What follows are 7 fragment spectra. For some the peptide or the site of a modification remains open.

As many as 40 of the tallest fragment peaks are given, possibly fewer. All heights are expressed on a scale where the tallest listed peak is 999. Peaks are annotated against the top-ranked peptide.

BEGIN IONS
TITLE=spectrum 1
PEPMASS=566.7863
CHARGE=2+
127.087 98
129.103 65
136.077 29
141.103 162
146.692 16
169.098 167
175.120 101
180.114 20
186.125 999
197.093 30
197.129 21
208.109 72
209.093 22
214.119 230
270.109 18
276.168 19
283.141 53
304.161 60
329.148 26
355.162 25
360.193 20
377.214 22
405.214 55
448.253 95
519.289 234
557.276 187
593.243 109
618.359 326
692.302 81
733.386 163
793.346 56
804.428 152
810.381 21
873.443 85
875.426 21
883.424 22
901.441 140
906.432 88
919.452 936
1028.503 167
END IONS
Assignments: 175.120 (y1); 304.161 (y2); 593.243 (y4); 692.302 (y5); 793.346 (y6); 906.432 (y7); 208.109 (b2-H2O); 209.093 (b2-NH3); 810.381 (b7-H2O); 557.276 (precursor-H2O++)
Best candidate: QPLTVC[Carbamidomethyl]EER as its M+1 isotope (90%)
Modified residues: carbamidomethylation on C6
Matched intensity: 15%
Measured neutral mass: 1131.558 Da (M+1 peak)
Stretches of unproven order: Q1-P2, C6-E7

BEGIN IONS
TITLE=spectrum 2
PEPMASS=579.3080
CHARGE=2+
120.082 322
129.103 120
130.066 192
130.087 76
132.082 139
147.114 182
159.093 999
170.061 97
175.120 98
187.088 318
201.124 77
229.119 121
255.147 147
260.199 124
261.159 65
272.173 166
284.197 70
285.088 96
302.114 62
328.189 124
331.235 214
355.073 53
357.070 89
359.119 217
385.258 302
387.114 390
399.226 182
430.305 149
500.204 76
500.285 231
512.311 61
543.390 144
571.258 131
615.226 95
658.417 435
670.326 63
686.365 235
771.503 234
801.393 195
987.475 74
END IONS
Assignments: 147.114 (y1); 260.199 (y2); 331.235 (y3); 430.305 (y4); 543.390 (y5); 658.417 (y6); 771.503 (y7); 387.114 (b3); 500.204 (b4); 615.226 (b5); 129.103 (y1-H2O); 130.087 (y1-NH3); 359.119 (a3); 201.124 (int(LD-CO)); 229.119 (int(LD)); 284.197 (int(IVA)); 328.189 (int(DIV)); 399.226 (int(DIVA)); 159.093 (imm. W)
Best candidate: C[Pyro-carbamidomethyl]GWLDIVALK (70%)
Measured neutral mass: 1156.601 Da

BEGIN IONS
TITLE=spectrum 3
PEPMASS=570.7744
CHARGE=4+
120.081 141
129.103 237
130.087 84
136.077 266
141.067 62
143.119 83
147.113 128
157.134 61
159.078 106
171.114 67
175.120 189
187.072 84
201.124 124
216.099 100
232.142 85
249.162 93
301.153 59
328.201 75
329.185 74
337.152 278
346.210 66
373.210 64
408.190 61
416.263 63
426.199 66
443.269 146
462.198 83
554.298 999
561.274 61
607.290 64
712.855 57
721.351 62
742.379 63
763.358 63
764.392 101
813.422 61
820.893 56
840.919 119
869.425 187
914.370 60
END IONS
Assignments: 175.120 (y1); 416.263 (y4); 764.392 (y7); 712.855 (y12++); 820.893 (y14++); 869.425 (y15++); 171.114 (b2); 143.119 (a2); 136.077 (imm. Y)
Best candidate: IGENEPSEHSIH[Carbamidomethyl]ENAYGLAR (15%) / IGENEPSEH[Carbamidomethyl]SIHENAYGLAR (15%)
Positional isomers that this scan does not fully resolve.
Measured neutral mass: 2279.068 Da

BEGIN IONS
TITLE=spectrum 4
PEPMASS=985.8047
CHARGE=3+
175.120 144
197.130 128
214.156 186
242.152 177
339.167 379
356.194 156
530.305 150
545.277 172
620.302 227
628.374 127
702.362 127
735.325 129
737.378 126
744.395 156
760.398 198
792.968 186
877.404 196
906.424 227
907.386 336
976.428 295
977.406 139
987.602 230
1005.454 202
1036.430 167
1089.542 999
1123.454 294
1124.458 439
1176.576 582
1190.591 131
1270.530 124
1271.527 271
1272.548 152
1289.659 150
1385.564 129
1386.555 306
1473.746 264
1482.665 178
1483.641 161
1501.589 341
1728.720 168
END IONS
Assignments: 175.120 (y1); 530.305 (y5); 760.398 (y7); 1089.542 (y10); 545.277 (y10++); 1176.576 (y11); 1289.659 (y12); 1473.746 (y14); 737.378 (y14++); 1482.665 (b14); 356.194 (int(GNIA)); 702.362 (int(PPHQEI))
Best candidate: SSSSDLPPHQEIGM[Oxidation]PSLSPTMTEGNIAR (85%)
Modified residues: oxidation on M14
Matched intensity: 35%
Measured neutral mass: 2954.392 Da
Stretches of unproven order: S1-M14, P15-S16, P19-M21, T22-E23, G24-A27

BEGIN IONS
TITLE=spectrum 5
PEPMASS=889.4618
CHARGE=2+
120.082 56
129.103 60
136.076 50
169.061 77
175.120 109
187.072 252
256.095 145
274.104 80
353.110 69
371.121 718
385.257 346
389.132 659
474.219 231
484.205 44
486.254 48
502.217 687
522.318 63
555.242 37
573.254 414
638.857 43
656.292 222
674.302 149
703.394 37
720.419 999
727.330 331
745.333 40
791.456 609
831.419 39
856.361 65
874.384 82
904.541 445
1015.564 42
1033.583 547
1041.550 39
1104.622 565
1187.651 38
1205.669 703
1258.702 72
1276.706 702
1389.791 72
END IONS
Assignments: 175.120 (y1); 385.257 (y3); 522.318 (y4); 720.419 (y6); 791.456 (y7); 904.541 (y8); 1033.583 (y9); 1104.622 (y10); 1205.669 (y11); 1276.706 (y12); 638.857 (y12++); 1389.791 (y13); 187.072 (b2); 274.104 (b3); 389.132 (b4); 502.217 (b5); 573.254 (b6); 674.302 (b7); 745.333 (b8); 874.384 (b9); 703.394 (y6-NH3); 1015.564 (y9-H2O); 1187.651 (y11-H2O); 1258.702 (y12-H2O); 169.061 (b2-H2O); 256.095 (b3-H2O); 371.121 (b4-H2O); 484.205 (b5-H2O); 555.242 (b6-H2O); 656.292 (b7-H2O); 727.330 (b8-H2O); 474.219 (a5)
Best candidate: [Formyl]-SASDIATAELAPTHPIR (80%) / S[Formyl]ASDIATAELAPTHPIR (5%)
Positional isomers that this scan does not fully resolve.
Measured neutral mass: 1776.909 Da

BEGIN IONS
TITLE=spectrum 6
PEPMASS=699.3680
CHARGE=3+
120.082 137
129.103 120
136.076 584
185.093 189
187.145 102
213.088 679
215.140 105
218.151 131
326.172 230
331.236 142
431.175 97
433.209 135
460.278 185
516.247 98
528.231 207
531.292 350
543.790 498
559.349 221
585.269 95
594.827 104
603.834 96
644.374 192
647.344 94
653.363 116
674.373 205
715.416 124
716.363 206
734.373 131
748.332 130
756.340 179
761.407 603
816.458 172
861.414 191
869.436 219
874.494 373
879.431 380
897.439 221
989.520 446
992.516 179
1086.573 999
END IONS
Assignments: 218.151 (y2); 331.236 (y3); 460.278 (y4); 559.349 (y5); 674.373 (y6); 761.407 (y7); 874.494 (y8); 989.520 (y9); 1086.573 (y10); 543.790 (y10++); 433.209 (b3); 647.344 (b5); 734.373 (b6); 897.439 (b7); 516.247 (b4-H2O); 716.363 (b6-H2O); 879.431 (b7-H2O); 992.516 (b8-H2O); 129.103 (a1); 185.093 (int(PD-CO)); 187.145 (int(TL-CO)); 213.088 (int(PD)); 215.140 (int(TL)); 326.172 (int(LPD)); 528.231 (int(PDLSD)); 120.082 (imm. F); 136.076 (imm. Y)
Best candidate: [Formyl]-KFETLSYLPDLSDVELAK (80%) / KFET[Formyl]LSYLPDLSDVELAK (5%)
Positional isomers that this scan does not fully resolve.
Measured neutral mass: 2095.082 Da

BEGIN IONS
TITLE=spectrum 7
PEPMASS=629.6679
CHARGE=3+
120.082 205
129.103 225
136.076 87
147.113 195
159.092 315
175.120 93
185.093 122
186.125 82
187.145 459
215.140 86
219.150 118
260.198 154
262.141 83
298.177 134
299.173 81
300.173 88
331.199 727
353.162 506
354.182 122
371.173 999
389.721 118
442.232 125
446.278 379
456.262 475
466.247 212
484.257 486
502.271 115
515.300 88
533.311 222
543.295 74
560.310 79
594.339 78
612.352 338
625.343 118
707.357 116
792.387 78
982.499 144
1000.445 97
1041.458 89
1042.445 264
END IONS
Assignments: 625.343 (y6); 982.499 (y9); 707.357 (b5); 354.182 (b5++); 543.295 (b4-NH3); 219.150 (a2); 120.082 (imm. F)
Best candidate: FVK[Carbamidomethyl]QM[Oxidation]VVDIEGHVNKA (20%) / [Carbamidomethyl]-FVKQM[Oxidation]VVDIEGHVNKA (15%)
Positional isomers that this scan does not fully resolve.
Measured neutral mass: 1885.982 Da

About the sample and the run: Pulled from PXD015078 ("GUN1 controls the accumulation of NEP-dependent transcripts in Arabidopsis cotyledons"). The specimen is from Arabidopsis thaliana. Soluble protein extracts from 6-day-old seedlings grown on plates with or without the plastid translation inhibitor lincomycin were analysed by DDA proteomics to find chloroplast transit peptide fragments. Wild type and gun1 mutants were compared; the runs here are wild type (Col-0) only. Enzyme used for proteolysis: trypsin. MS instrument: Q Exactive.